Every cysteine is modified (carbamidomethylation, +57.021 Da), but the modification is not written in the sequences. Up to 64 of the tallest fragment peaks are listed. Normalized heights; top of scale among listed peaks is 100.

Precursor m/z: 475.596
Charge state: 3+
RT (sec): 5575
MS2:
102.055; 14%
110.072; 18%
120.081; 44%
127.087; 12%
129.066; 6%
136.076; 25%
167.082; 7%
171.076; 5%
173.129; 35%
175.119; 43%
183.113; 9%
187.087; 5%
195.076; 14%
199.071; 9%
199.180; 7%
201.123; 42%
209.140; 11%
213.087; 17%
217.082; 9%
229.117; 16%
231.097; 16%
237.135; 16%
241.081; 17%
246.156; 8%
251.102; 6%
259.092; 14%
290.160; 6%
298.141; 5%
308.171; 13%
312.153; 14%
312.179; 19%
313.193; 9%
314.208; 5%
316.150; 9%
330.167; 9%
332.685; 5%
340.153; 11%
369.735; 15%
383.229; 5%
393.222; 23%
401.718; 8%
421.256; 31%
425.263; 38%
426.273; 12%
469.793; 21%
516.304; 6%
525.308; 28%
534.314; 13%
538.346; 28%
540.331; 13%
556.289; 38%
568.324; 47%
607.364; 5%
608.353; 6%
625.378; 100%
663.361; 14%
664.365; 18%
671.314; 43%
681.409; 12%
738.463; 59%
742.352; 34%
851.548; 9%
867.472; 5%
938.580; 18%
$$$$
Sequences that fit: {"EEVESLLSLLHR": "99%"}
Calculated mass: 1423.7671 Da
Bond coverage: 10 of 11
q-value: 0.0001
Residues whose order the peaks leave open: none
Ions assigned: 102.055 [a1+], 110.072 [H immonium], 173.129 [int SL-CO], 175.119 [y1+], 183.113 [int SL-H2O], 199.071 [int ES-H2O], 201.123 [int SL], 217.082 [int ES], 229.117 [int EV], 231.097 [a2+], 241.081 [b2-H2O+], 259.092 [b2+], 298.141 [int VES-H2O], 312.179 [y2+], 313.193 [y5++], 314.208 [int SLL], 316.150 [int VES], 330.167 [a3+], 340.153 [b3-H2O+], 369.735 [y6++], 425.263 [y3+], 426.273 [y7++], 469.793 [y8++], 525.308 [y9-H2O++], 534.314 [y9++], 538.346 [y4+], 607.364 [y5-H2O+], 608.353 [y5-NH3+], 625.378 [y5+], 738.463 [y6+], 851.548 [y7+], 938.580 [y8+]

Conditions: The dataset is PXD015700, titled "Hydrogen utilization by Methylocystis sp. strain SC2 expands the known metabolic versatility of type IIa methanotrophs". The sample derives from Methylocystis hydrogenophila. Sample details: strain: SC2; material: cells. Digested with trypsin. Spectra were acquired on Q Exactive.